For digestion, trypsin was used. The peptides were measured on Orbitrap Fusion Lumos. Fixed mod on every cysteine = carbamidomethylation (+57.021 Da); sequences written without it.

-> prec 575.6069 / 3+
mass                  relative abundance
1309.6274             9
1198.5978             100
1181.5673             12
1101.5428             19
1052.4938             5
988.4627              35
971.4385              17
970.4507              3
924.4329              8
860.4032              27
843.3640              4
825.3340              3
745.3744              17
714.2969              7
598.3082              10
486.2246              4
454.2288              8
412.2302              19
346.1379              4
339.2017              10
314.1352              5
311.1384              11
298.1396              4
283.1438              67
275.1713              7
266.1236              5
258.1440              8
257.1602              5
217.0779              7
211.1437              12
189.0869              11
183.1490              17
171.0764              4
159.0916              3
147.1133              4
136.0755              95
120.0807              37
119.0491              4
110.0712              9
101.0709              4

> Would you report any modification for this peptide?
None.

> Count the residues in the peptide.
The peptide has 13 residues.

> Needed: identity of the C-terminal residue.
K = lysine.

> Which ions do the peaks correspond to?
147.11 (y1); 275.17 (y2); 412.23 (y3); 598.31 (y4); 745.37 (y5); 860.40 (y6); 988.46 (y7); 1101.54 (y8); 1198.60 (y9); 311.14 (b2); 257.16 (y2-H2O); 258.14 (y2-NH3); 970.45 (y7-H2O); 971.44 (y7-NH3); 486.22 (y7-NH3^2+); 1181.57 (y9-NH3); 1309.63 (y10-H2O); 283.14 (a2); 183.15 (internal PL-CO); 211.14 (internal PL); 266.12 (internal HQ); 314.14 (internal SEP); 339.20 (internal PLQ); 454.23 (internal PLQD); 101.07 (Imm-Q); 110.07 (Imm-H); 120.08 (Imm-F); 136.08 (Imm-Y); 159.09 (Imm-W)

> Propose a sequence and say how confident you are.
1) YFSEPLQDFWHQK (secure, 99%)

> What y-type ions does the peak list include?
y1, y2, y3, y4, y5, y6, y7, y8 and y9.

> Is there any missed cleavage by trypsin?
No site was missed.